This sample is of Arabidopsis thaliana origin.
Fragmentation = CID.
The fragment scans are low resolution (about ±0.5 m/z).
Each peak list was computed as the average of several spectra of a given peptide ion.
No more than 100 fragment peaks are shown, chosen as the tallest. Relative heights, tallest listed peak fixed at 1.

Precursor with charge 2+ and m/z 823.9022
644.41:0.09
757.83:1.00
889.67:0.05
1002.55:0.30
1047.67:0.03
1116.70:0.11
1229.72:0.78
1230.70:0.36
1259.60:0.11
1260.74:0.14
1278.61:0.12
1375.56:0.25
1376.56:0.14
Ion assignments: 1229.72 (y10) | 1230.70 (y10 iso1) | 1002.55 (y8) | 1375.56 (b11) | 1376.56 (b11 iso1)
ID: S(+79.97)HLNLNEC(+57.02)LTLPK(+28.03) (highly likely)
Modifications: phosphorylation on S1, carbamidomethylation on C8 and dimethylation on K13 | Monoisotopic mass: 1645.7899 Da | Explained intensity: 53% | Residues the ladder does not order: S1-L3, N4-L5, N6-L11, P12-K13